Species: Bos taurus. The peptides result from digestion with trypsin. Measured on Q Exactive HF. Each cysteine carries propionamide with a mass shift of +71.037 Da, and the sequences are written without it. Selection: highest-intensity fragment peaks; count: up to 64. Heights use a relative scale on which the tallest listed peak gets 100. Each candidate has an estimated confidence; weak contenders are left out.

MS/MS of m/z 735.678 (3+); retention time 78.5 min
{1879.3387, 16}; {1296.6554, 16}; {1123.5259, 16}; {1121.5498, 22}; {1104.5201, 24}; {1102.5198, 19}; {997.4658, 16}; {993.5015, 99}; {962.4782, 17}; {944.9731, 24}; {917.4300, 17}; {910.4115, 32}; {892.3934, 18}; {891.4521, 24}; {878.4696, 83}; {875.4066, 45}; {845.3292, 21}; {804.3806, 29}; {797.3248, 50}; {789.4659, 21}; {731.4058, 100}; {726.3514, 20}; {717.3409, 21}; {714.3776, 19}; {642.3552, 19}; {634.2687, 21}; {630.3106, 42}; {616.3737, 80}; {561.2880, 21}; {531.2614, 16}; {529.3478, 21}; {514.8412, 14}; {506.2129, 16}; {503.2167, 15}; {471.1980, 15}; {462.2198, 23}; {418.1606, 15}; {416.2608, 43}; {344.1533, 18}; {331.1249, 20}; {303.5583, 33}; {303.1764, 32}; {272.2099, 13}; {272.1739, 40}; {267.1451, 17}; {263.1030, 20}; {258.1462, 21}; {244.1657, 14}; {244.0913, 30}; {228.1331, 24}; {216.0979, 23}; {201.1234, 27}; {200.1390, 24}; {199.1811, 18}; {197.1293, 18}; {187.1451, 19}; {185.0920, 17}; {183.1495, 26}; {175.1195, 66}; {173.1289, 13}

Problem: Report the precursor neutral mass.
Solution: Using (m/z − 1.00728) × 3, the mass is 2204.012 Da.

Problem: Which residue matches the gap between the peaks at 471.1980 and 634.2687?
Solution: Taking the difference yields 163.0707, in agreement with tyrosine (Y), residue mass 163.0633.

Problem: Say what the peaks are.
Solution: 175.12 y1, 303.18 y2, 416.26 y3, 529.35 y4, 616.37 y5, 731.41 y6, 878.47 y7, 993.50 y8, 1121.55 y9, 561.29 y9^2+, 997.47 y16^2+, 471.20 b5, 634.27 b6, 797.32 b7, 910.41 b8, 714.38 y6-17, 1104.52 y9-17, 892.39 b8-18, 173.13 int. LS-28, 201.12 int. LS, 216.10 int. SQ, 244.09 int. QD, 263.10 int. DF, 331.12 int. SQD

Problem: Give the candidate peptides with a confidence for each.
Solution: GPGMQYYLSSQDFDSLLQR (confidence 0.99)

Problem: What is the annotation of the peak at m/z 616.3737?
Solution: m/z 616.3737 corresponds to y5, i.e. the last 5 residues (SLLQR), charge 1+.

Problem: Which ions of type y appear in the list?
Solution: y1, y2, y3, y4, y5, y6, y7, y8, y9 and y16.

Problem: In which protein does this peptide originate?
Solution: Mitochondrial ubiquitin ligase activator of NFKB 1 (MUL1, E1BGD5), residues 215 to 233.

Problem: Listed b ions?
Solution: b5, b6, b7 and b8.